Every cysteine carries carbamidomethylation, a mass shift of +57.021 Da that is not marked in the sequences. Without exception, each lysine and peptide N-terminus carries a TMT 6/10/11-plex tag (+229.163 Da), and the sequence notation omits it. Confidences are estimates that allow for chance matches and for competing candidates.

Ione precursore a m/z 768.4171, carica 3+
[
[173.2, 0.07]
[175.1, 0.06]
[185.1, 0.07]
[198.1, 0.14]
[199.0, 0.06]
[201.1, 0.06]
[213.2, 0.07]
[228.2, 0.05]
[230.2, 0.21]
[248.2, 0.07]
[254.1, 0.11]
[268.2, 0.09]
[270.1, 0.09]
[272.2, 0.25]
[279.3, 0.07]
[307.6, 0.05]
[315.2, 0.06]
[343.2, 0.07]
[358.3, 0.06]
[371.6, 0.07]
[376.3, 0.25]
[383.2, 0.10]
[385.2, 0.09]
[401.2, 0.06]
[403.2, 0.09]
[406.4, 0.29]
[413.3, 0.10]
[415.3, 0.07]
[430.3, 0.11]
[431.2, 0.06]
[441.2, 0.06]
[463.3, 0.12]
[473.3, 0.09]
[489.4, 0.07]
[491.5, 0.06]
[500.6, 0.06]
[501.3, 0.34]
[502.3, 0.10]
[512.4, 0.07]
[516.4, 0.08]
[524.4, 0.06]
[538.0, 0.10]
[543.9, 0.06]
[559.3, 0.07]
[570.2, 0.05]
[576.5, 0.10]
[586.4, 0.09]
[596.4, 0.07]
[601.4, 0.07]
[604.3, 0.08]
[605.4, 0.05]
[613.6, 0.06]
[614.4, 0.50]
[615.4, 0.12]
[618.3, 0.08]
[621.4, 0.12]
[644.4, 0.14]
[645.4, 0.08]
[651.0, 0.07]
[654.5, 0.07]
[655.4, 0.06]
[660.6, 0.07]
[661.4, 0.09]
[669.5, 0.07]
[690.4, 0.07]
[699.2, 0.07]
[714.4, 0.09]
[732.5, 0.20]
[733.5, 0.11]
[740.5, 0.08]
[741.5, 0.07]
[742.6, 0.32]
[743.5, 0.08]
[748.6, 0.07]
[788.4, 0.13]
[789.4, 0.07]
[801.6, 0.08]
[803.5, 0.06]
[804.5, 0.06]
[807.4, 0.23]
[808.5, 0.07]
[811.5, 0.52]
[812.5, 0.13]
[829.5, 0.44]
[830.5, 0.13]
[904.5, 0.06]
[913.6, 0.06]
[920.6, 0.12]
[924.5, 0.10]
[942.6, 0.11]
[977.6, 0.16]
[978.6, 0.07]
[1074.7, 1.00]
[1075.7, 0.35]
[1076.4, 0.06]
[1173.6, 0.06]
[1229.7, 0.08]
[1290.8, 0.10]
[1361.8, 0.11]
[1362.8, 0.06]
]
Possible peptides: {"AEALQSIATDPGLYQMLPR": 0.99}
Precursor error: +4.4 ppm
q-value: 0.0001
Species: Homo sapiens
Observed mass: 2302.229 Da
Residues whose order the peaks leave open: A1-E2, T9-D10, P18-R19
Identified fragments: 272.2 y2, 385.2 y3, 430.3 b2, 473.3 a3, 489.4 y8^2, 501.3 b3, 502.3 b3 isotope, 516.4 y4, 538.0 y9^2, 586.4 a4 or y10-H2O^2, 614.4 b4, 644.4 y5, 742.6 b5, 743.5 b5 isotope, 807.4 y6, 808.5 y6 isotope, 811.5 b6-H2O, 829.5 b6, 920.6 y7, 924.5 b7-H2O, 942.6 b7, 977.6 y8, 978.6 y8 isotope, 1074.7 y9, 1075.7 y9 isotope, 1229.7 b10, 1290.8 y11, 1361.8 y12, 1362.8 y12 isotope

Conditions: The sample material stems from Homo sapiens. Proteins were subjected to digestion with trypsin. Instrument used: Orbitrap Fusion. Fragmentation used: HCD. Fragment masses are of low resolution, good to about 0.5 m/z.